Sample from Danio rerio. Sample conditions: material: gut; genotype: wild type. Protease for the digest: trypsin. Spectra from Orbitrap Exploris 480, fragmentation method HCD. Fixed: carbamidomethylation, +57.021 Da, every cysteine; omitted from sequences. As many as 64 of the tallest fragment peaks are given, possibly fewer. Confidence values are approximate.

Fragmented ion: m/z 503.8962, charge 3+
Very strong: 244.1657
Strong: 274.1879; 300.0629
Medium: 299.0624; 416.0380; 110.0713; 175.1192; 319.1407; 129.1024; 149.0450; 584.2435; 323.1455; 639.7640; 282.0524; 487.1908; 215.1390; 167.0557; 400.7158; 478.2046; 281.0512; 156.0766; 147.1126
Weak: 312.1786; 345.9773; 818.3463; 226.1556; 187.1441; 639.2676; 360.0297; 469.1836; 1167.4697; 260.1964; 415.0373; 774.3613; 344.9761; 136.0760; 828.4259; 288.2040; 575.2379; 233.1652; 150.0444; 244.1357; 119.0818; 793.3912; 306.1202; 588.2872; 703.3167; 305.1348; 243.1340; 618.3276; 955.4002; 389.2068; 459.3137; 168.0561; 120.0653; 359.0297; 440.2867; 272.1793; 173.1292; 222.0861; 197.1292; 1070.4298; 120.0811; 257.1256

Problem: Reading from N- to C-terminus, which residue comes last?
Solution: R, that is, arginine.

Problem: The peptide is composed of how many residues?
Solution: It contains 12 residues.

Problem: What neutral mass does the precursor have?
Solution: From (m/z − 1.00728) × 3 we get 1508.667 Da.

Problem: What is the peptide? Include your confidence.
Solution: LTQPDHDDFEHR
Est. probability: 99%

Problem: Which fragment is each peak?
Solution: 110.0713 [Imm-H], 120.0811 [Imm-F], 175.1192 [y1], 187.1441 [a2], 197.1292 [b2-H2O], 215.1390 [b2], 312.1786 [y2], 478.2046 [y7++], 575.2379 [y9-H2O++], 584.2435 [y9++], 588.2872 [y4], 639.2676 [y10-H2O++], 639.7640 [y10-NH3++], 703.3167 [y5], 818.3463 [y6], 955.4002 [y7], 1070.4298 [y8], 1167.4697 [y9]

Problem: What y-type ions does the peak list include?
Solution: y1, y2, y4, y5, y6, y7, y8 and y9.

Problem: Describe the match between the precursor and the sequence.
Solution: The m/z should be 503.8954 in theory, so the error is +1.6 ppm.

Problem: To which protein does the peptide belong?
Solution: Apolipoprotein B-100 (apobb.2, A0A8M1RMK1), residues 2548 to 2559.